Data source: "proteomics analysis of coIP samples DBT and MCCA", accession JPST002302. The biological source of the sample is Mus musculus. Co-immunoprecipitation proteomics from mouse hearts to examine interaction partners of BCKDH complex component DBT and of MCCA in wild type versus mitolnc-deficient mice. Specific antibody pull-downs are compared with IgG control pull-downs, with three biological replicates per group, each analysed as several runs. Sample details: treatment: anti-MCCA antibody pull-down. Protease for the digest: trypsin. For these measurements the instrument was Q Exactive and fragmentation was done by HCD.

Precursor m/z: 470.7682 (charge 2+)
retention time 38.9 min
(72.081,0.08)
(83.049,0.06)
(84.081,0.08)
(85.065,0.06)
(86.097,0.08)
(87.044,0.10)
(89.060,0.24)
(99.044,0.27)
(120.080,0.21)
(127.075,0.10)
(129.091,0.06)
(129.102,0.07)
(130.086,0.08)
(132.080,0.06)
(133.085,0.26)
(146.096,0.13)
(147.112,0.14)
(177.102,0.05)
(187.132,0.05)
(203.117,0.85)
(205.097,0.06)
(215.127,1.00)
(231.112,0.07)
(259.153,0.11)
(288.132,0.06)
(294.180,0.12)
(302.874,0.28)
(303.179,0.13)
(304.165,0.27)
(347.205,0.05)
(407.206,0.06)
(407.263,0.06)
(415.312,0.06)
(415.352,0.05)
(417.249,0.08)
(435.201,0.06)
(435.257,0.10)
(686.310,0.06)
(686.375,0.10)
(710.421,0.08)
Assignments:
  147.112 y_1 +K
  294.180 y_2 +F
  407.263 y_3 +L
  710.421 y_6 +GFV
  231.112 b_2 +(+26.02)-GF
  288.132 b_3 +G
  435.201 b_4 +F
  129.102 y_1-H2O
  130.086 y_1-NH3
  203.117 a_2
  407.206 a_4
  304.165 GFV internal
  417.249 GFVL internal
  72.081 immonium V
  84.081 immonium K-NH3
  86.097 immonium L/I
  120.080 immonium F
Assignment: (+26.02)-GFGFVLFK
Est. probability: 70%